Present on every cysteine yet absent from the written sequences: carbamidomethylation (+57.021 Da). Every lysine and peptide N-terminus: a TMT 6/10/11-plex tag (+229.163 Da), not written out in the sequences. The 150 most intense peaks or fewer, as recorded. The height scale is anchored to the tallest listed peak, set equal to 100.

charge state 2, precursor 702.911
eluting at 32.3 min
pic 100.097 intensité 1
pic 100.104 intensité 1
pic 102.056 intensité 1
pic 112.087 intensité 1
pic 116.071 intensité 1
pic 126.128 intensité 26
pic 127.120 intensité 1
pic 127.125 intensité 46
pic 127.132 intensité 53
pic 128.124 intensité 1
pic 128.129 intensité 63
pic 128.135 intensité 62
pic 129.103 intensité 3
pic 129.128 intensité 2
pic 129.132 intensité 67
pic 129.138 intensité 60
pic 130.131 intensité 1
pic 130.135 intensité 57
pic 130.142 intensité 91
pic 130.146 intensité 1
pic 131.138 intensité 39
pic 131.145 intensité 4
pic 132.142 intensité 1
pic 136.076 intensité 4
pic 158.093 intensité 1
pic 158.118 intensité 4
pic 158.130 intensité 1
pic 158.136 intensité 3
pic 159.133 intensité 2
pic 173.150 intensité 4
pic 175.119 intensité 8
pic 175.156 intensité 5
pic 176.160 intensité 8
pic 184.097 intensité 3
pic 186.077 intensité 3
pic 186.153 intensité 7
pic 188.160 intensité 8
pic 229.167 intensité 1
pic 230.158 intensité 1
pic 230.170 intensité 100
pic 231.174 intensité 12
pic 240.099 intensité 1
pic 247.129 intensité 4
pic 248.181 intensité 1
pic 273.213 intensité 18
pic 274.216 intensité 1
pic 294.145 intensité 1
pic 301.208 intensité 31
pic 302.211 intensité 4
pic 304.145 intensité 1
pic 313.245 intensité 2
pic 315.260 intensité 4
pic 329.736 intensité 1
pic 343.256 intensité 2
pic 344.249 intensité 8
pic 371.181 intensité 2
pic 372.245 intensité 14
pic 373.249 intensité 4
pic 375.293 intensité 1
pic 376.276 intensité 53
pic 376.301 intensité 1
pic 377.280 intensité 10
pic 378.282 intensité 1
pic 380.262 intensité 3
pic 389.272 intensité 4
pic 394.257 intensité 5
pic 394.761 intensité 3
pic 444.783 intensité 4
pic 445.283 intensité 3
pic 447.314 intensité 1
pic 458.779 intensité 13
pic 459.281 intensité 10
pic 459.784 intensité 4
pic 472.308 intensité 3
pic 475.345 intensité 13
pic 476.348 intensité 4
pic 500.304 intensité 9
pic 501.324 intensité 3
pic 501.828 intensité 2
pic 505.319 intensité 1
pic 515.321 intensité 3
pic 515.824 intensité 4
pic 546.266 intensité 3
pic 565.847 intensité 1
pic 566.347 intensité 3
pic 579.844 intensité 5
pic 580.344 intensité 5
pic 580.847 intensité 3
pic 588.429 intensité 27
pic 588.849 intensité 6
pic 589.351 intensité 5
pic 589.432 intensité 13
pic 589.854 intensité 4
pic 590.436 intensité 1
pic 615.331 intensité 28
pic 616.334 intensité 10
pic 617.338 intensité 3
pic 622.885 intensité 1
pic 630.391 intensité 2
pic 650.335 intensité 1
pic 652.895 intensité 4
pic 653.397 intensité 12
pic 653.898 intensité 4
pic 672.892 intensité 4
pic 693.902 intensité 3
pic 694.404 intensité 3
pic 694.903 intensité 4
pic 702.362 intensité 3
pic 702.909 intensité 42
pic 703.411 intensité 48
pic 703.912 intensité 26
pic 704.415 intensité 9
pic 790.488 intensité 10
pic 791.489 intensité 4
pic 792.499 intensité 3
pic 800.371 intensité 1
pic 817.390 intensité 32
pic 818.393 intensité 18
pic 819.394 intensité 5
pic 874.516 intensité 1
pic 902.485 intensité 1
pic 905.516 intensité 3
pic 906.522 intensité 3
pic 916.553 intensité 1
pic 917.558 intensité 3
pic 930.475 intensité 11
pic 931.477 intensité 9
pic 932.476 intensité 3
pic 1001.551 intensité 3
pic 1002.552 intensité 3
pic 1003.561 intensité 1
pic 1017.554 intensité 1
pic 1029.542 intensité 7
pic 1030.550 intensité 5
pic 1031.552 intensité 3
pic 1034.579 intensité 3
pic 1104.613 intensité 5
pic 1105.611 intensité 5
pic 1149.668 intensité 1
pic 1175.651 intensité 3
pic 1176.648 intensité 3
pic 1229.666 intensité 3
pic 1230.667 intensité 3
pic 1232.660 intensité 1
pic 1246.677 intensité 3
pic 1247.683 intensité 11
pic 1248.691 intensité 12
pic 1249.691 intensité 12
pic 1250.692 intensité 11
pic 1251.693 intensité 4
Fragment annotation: y1 +K at 376.276; y2 +V at 475.345; y3 +L at 588.429; y5 +SD at 790.488; y6 +D at 905.516; y8 +AQ at 1104.613; b1 +A at 301.208; b2 +A at 372.245; b3 +Q at 500.304; b4 +D at 615.331; b6 +SD at 817.390; b7 +L at 930.475; b8 +V at 1029.542; b6-NH3 at 800.371; a1 at 273.213; a2 at 344.249; a3 at 472.308; a7 at 902.485; a8 at 1001.551; precursor-H2O²⁺ at 693.902; precursor²⁺ at 702.909; tag ion at 230.170; tag reporter at 126.128; tag reporter at 127.120; tag reporter at 127.125; tag reporter at 127.132; tag reporter at 128.124; tag reporter at 128.129; tag reporter at 128.135; tag reporter at 129.128; tag reporter at 129.132; tag reporter at 129.138; tag reporter at 130.131; tag reporter at 130.135; tag reporter at 130.142; tag reporter at 130.146; tag reporter at 131.138; tag reporter at 131.145; tag reporter isotope at 132.142; tag ion isotope at 231.174; a1 isotope at 274.216; b1 isotope at 302.211; b2 isotope at 373.249; y1 isotope at 377.280; y1 2nd isotope at 378.282; y2 isotope at 476.348; y3 isotope at 589.432; y3 2nd isotope at 590.436; b4 isotope at 616.334; b4 2nd isotope at 617.338; precursor-H2O²⁺ isotope at 694.404; precursor-H2O²⁺ 2nd isotope at 694.903; precursor²⁺ isotope at 703.411; precursor²⁺ 2nd isotope at 703.912; precursor²⁺ 3rd isotope at 704.415; y5 isotope at 791.489; y5 2nd isotope at 792.499; b6 isotope at 818.393; b6 2nd isotope at 819.394; y6 isotope at 906.522; b7 isotope at 931.477; b7 2nd isotope at 932.476; a8 isotope at 1002.552; a8 2nd isotope at 1003.561; b8 isotope at 1030.550; b8 2nd isotope at 1031.552; y8 isotope at 1105.611
Match: AAQDSDLVK (0.99)
Elemental formula: C55[13C]8H107N13[15N]2O20
Matched intensity: 80%
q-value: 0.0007
Taxon: Mus musculus
Observed mass: 1403.807 Da
Order not shown by the fragments: S5-D6

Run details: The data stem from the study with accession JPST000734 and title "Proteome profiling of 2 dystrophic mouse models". The sample originates from Mus musculus. The sample: strain: C57BL/6 background; material: tibialis anterior muscle; health: mixed: healthy and Duchenne muscular dystrophy models; time: 16 weeks of age; multiplexed genotypes: wild type, mdx, mdx52 (3 mice each); fraction: IEF fraction 29. The protein sample was treated with trypsin for digestion. Instrument: Q Exactive, HCD.